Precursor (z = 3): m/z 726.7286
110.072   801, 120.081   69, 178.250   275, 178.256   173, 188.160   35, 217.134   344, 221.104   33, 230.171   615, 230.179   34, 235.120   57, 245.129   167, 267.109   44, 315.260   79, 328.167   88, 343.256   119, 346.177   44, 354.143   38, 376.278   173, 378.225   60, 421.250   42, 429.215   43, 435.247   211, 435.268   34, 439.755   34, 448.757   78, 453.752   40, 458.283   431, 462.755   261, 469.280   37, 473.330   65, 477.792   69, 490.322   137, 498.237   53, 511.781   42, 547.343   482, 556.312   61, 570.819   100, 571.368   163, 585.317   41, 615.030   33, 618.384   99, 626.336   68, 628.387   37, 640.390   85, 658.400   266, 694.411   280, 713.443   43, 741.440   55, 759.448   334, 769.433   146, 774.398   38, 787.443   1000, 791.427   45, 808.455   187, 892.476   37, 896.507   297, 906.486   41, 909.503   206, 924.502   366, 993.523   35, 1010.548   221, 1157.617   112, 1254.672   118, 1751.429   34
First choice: [TMT6plex]-IDISEHPFTTNFGNK[TMT6plex]
P(correct): 0.99
PTMs: a TMT 6/10/11-plex tag on the N-terminus and a TMT 6/10/11-plex tag on K15; Elemental formula: C93[13C]8H154N22[15N]2O29; Monoisotopic mass: 2177.1523 Da; Matched intensity: 81%; Species: Desulfitobacterium hafniense; Observed mass: 2177.164 Da; Residues the ladder does not order: none
Assigned peaks: 787.443 (b(5)+), 110.072 (H immonium), 230.171 (tag ion), 547.343 (y(3)+), 458.283 (b(2)+), 924.502 (b(6)+), 217.134 (int PF-CO), 759.448 (a(5)+), 896.507 (a(6)+), 694.411 (y(4)+), 658.400 (b(4)+), 462.755 (b(6)++), 1010.548 (y(7)+), 909.503 (y(6)+), 808.455 (y(5)+), 376.278 (y(1)+), 245.129 (int PF), 571.368 (b(3)+), 769.433 (b(5)-H2O+), 490.322 (y(2)+), 343.256 (b(1)+), 1254.672 (y(9)+), 1157.617 (y(8)+), 328.167 (int PFT-H2O), 640.390 (b(4)-H2O+), 315.260 (a(1)+), 120.081 (F immonium), 626.336 (b(9)-H2O++), 235.120 (int HP), 791.427 (y(5)-NH3+), 267.109 (int EH), 346.177 (int PFT), 906.486 (b(6)-H2O+), 453.752 (b(6)-H2O++), 354.143 (int SEH), 892.476 (y(6)-NH3+), 993.523 (y(7)-NH3+)

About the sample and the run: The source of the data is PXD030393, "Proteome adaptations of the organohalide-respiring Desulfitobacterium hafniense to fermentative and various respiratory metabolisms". The sample was obtained from Desulfitobacterium hafniense DCB-2. The sample: strain: DCB-2; material: cells; extract: OFF-Gel peptide fraction; fraction: 04. The sample was digested using trypsin. Instrument and fragmentation method: Orbitrap Fusion Lumos, HCD.